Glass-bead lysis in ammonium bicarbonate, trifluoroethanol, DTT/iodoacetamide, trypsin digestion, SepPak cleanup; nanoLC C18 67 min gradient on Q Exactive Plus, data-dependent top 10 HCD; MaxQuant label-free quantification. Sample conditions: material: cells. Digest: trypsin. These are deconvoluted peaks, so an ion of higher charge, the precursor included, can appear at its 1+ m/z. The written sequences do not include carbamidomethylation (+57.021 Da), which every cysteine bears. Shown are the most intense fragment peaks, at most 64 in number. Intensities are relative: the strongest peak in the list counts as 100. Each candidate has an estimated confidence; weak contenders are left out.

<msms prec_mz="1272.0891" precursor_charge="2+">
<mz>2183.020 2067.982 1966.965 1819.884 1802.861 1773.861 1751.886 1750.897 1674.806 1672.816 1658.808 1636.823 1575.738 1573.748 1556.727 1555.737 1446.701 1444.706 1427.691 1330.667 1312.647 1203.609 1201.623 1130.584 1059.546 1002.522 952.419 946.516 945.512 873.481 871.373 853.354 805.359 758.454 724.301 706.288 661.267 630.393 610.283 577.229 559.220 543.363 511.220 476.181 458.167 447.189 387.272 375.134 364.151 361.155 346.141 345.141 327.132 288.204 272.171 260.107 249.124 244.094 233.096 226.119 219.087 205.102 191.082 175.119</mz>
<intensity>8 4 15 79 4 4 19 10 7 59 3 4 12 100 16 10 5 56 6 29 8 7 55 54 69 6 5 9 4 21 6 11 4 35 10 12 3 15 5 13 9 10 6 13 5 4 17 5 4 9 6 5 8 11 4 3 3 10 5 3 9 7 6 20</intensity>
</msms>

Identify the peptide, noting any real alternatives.
TMQDTFFVENEAAGEDQSGVVLR [99%]

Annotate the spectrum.
y1+ (175.119), y2+ (288.204), y3+ (387.272), y5+ (543.363), y6+ (630.393), y7+ (758.454), y8+ (873.481), y9+ (1002.522), y10+ (1059.546), y11+ (1130.584), y12+ (1201.623), y13+ (1330.667), y14+ (1444.706), y15+ (1573.748), y16+ (1672.816), y17+ (1819.884), y18+ (1966.965), y20+ (2183.020), b2+ (233.096), b3+ (361.155), b4+ (476.181), b5+ (577.229), b6+ (724.301), b7+ (871.373), y13-H2O+ (1312.647), y14-NH3+ (1427.691), y15-H2O+ (1555.737), y15-NH3+ (1556.727), y17-NH3+ (1802.861), b4-H2O+ (458.167), b5-H2O+ (559.220), b6-H2O+ (706.288), b7-H2O+ (853.354), b8-H2O+ (952.419), a2+ (205.102), int(QD) (244.094), int(TF) (249.124), int(MQ) (260.107), int(QDT-H2O) (327.132), int(QDT) (345.141), int(DTF-H2O) (346.141), int(DTF) (364.151), int(MQD) (375.134), int(DTFF) (511.220)

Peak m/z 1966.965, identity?
The peak at m/z 1966.965 comes from y18+, that is, the last 18 residues (FFVENEAAGEDQSGVVLR), charge 1+.

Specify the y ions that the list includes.
y1, y2, y3, y5, y6, y7, y8, y9, y10, y11, y12, y13, y14, y15, y16, y17, y18 and y20.